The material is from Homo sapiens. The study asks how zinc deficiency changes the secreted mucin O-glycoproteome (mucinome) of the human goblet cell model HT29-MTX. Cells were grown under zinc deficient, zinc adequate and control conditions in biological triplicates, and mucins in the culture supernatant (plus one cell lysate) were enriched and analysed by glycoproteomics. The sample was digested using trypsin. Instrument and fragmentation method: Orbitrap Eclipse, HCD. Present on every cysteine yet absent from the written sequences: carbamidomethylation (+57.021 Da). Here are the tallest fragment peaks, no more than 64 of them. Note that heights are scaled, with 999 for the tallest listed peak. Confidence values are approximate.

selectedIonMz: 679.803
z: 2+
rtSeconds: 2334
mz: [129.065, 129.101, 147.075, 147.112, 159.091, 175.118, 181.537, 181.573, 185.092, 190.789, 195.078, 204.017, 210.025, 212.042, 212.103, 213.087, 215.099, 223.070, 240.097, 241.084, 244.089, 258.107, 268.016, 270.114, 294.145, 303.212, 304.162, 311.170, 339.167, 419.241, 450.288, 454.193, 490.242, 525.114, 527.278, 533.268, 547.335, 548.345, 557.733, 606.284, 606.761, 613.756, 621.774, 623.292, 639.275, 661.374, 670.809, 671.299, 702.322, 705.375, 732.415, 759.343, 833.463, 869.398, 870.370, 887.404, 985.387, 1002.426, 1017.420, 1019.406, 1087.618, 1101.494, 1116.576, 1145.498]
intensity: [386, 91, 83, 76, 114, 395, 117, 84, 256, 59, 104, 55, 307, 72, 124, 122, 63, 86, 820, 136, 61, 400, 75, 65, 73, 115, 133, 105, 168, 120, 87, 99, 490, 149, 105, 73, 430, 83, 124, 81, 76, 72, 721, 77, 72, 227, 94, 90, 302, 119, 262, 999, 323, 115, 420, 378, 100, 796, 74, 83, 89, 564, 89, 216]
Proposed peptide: EQVDQGPDWER
ID confidence: 99%
Modifications: none; Bond coverage: 8 of 10; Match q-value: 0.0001; Protein match: Bone morphogenetic protein 4 (BMP4, P12644); Residues whose order the peaks leave open: E1-Q2, P7-D8
Explained peaks:
m/z 175.118: y1
m/z 304.162: y2
m/z 490.242: y3
m/z 702.322: y5
m/z 759.343: y6
m/z 887.404: y7
m/z 1002.426: y8
m/z 1101.494: y9
m/z 258.107: b2
m/z 869.398: y7-H2O
m/z 870.370: y7-NH3
m/z 985.387: y8-NH3
m/z 606.284: y10-H2O 2+
m/z 606.761: y10-NH3 2+
m/z 240.097: b2-H2O
m/z 241.084: b2-NH3
m/z 339.167: b3-H2O
m/z 454.193: b4-H2O
m/z 639.275: b6-H2O
m/z 670.809: prec-H2O 2+
m/z 671.299: prec-NH3 2+
m/z 185.092: internal PD-CO
m/z 213.087: internal PD
m/z 159.091: Imm-W